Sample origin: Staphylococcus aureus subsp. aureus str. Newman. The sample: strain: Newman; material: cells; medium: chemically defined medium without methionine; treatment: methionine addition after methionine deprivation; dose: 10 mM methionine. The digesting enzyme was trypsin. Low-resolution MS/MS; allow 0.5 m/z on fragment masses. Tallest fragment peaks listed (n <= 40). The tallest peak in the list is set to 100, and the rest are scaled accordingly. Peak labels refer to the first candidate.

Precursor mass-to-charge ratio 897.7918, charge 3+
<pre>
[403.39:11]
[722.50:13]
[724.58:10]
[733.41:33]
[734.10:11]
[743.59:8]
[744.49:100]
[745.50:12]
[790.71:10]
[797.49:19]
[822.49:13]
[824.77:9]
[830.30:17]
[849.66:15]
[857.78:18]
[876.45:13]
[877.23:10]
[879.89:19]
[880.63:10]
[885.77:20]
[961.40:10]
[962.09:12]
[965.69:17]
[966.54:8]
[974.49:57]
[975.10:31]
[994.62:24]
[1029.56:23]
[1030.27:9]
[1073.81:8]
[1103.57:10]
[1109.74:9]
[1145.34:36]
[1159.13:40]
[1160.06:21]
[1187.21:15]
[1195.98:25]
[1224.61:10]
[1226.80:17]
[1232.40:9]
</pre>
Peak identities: 403.39 [y3], 744.49 [y6], 994.62 [y8], 1109.74 [y9], 733.41 [y12++], 1029.56 [y17++], 1195.98 [y20++], 1226.80 [b11], 849.66 [b15++], 974.49 [b17++], 1145.34 [b20++], 724.58 [y12-H2O++], 965.69 [b17-H2O++], 745.50 [y6 M+1]
Possible identities:
1. TTVANFK[+8.0142]DILDGK[+8.0142]YDHIPEDAFR[+10.0083], confident, 99%
Modified residues: a heavy SILAC label on K7, a heavy SILAC label on K13 and a heavy SILAC label on R23
Chemical formula: C102[13C]18H181N23[15N]8O38
Theoretical neutral mass: 2690.3550 Da
Error: -0.5 ppm
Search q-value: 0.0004
Source protein: ATP synthase subunit beta (atpD, A6QIU7)
Protein positions: 429-451
Protein's organism: Staphylococcus aureus
Order taken from the database: T1-V3, A4-F6, K7-D11, G12-Y14, H16-I17, P18-D20, A21-R23